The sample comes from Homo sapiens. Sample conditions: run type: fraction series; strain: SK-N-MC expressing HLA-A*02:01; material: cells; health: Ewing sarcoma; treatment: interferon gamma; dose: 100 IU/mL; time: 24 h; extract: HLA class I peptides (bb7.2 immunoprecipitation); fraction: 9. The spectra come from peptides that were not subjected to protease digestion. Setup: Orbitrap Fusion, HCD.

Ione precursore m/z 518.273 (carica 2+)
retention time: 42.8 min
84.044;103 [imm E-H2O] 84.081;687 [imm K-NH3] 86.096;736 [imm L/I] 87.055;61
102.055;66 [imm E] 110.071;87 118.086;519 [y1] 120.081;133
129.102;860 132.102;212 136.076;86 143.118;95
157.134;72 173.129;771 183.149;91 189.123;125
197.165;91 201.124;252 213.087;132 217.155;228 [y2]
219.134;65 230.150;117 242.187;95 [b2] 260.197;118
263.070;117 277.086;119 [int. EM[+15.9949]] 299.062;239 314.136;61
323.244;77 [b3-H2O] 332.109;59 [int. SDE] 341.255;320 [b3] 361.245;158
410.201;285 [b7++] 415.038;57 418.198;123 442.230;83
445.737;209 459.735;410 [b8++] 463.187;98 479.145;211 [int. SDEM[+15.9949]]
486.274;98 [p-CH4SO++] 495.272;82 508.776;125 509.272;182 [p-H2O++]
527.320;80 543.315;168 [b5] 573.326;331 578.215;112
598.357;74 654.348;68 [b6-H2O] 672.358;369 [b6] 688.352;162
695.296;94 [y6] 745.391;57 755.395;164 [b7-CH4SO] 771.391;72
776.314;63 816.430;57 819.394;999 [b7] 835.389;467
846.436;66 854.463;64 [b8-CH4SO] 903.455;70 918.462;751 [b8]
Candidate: KLVSDEM[+15.9949]VV
P(correct): 99%
PTMs: oxidation on M7
Formula: C44H78N10O16S
Theoretical neutral mass: 1034.5318 Da
Matched intensity: 52%
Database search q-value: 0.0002
Measured neutral mass: 1034.531 Da
Order taken from the database: K1-L2, S4-D5
Likely interfering peptide: SLM[+15.9949]DPDTKL (2+), giving y1 132.102, b2 201.124, y2 260.197, y3 361.245, b4 463.187, y5 573.326, y6 688.352, b7 776.314, y7 835.389